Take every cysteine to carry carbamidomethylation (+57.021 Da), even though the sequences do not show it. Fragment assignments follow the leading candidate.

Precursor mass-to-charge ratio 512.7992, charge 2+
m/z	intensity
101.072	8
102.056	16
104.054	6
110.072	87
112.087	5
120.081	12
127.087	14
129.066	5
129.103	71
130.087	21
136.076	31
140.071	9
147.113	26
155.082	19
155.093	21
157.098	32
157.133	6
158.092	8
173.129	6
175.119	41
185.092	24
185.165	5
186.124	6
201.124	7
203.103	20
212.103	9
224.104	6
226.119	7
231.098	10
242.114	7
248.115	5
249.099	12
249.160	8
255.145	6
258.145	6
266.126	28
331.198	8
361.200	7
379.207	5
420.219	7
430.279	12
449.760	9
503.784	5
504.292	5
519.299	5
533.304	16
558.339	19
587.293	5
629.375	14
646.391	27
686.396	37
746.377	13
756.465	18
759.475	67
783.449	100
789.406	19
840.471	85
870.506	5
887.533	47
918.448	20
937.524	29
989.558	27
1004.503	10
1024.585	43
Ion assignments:
y1	175.119
y4	420.219
y5	533.304
y6	646.391
y7	759.475
y8	887.533
b2	266.126
b3	379.207
y1-17	158.092
y8-17	870.506
b2-18	248.115
b2-17	249.099
b3-18	361.200
prec-17^2	504.292
prec	1024.585
imm. Q	101.072
imm. H	110.072
imm. R-17	112.087
Likeliest peptide: HQIILSASR (confidence 0.99)
Modifications: none; Intensity explained: 33%; From protein: Uncharacterized protein (Tb03.1J15.550, Q57XW8); Position in protein: 411-419; Protein's organism: Trypanosoma brucei; Precursor neutral mass: 1023.584 Da

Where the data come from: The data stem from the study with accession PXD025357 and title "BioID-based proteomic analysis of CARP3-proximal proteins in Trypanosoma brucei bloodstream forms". organism=Trypanosoma brucei. Experimental condition: material: cells; time: bloodstream form. Digestion: trypsin. Tandem mass spectra were obtained on Q Exactive. Charge deconvolution was applied to those fragments whose charge was readable.